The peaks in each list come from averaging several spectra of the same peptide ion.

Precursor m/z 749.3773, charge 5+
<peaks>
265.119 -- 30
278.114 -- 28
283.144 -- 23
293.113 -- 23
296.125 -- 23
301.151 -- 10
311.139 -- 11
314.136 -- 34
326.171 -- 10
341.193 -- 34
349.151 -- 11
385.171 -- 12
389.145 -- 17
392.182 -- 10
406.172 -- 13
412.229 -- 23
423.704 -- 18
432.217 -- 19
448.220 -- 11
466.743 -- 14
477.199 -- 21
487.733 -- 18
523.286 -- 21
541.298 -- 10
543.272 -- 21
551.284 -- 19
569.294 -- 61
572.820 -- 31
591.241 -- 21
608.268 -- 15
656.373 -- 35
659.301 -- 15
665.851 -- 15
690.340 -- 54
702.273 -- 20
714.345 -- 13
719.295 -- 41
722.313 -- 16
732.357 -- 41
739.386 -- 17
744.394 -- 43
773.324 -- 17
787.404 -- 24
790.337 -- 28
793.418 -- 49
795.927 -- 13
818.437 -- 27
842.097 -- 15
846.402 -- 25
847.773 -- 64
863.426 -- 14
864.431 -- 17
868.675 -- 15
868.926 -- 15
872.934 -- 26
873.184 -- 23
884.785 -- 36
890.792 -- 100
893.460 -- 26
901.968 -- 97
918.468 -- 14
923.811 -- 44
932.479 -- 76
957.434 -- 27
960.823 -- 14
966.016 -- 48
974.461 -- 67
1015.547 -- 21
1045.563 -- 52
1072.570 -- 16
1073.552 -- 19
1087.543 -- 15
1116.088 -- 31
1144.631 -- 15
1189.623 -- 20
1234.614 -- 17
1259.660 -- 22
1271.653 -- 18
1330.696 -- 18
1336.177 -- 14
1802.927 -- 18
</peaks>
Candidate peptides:
  LAAPSEYNQVEYFSNVKPDLFADVINKFMAHGK - confident
PTMs: none | Monoisotopic mass: 3741.8501 Da | Bond coverage: 24 of 32 | Source protein: Cytochrome bo(3) ubiquinol oxidase subunit 2 (cyoA, P0ABJ1) | Organism: Escherichia coli
Labelled peaks: internal-EY-CO 265.119; internal-YN 278.114; internal-YF-CO 283.144; internal-EY 293.113; internal-PSE-H2O 296.125; internal-SNV 301.151; internal-YF 311.139; internal-PSE 314.136; internal-PDL 326.171; y3 341.193; internal-FSN 349.151; internal-APSE 385.171; internal-VEY 392.182; internal-YNQ 406.172; y4 412.229; internal-FSNV 448.220; y8²⁺ 466.743; internal-PSEY 477.199; y9²⁺ 523.286; a6 541.298; y5 543.272; b6-H2O 551.284; b6 569.294; y10²⁺ 572.820; internal-PSEYN 591.241; internal-PDLFAD 659.301; y12²⁺ 665.851; y6 690.340; b7-H2O 714.345; internal-PSEYNQ 719.295; b7 732.357; y13²⁺ 739.386; y20³⁺ 744.394; y21³⁺ 793.418; y14²⁺ 795.927; y7 818.437; b8 846.402; y22³⁺ 847.773; y23³⁺ 890.792; y16-NH3²⁺ 893.460; y16²⁺ 901.968; y24³⁺ 923.811; y8 932.479; b9-NH3 957.434; y17²⁺ 966.016; b9 974.461; y18²⁺ 1015.547; y9 1045.563; y19²⁺ 1072.570; y20²⁺ 1116.088; y10 1144.631; y21²⁺ 1189.623; y11 1259.660; y12 1330.696; y16 1802.927

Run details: Sample from Escherichia coli. Which fragmentation method? HCD.